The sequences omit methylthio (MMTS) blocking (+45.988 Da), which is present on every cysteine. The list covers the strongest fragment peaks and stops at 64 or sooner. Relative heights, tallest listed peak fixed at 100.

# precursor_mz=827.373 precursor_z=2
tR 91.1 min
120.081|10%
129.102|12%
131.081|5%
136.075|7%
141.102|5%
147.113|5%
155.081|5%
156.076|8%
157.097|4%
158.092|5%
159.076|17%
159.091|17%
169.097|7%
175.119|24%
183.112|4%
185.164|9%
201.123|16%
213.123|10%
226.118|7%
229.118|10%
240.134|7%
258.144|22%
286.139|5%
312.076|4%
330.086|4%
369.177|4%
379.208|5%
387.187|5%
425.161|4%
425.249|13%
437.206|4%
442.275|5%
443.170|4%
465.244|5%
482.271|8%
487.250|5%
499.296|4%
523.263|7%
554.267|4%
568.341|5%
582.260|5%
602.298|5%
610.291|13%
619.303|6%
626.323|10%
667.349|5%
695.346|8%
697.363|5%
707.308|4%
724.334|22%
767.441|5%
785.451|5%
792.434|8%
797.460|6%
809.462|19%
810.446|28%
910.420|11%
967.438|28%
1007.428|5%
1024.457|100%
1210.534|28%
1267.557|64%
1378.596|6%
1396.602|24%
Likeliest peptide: TGVEGWGGWNSGSGFR (0.99)
Modifications: none
Elemental formula: C73H100N22O23
Calculated monoisotopic mass: 1652.7332 Da
Explained intensity: 66%
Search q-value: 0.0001
Precursor neutral mass: 1652.731 Da
Order taken from the database: T1-G2, G12-S13, G14-F15
Peaks accounted for: 120.081: immonium F; 129.102: int GV-28; 131.081: a2; 157.097: int GV; 158.092: y1-17; 159.076: b2; 159.091: immonium W; 175.119: y1; 201.123: int VE-28; 229.118: int VE; 240.134: b3-18; 258.144: b3; 286.139: int GVE; 369.177: b4-18; 379.208: y3; 387.187: b4; 523.263: y5; 610.291: y6; 707.308: y7-17; 724.334: y7; 910.420: y8; 967.438: y9; 1007.428: y10-17; 1024.457: y10; 1210.534: y11; 1267.557: y12; 1378.596: y13-18; 1396.602: y13

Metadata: Source organism: Marchantia polymorpha. The digest was prepared with trypsin. Fragmentation by HCD; spectra measured on Orbitrap Exploris 480.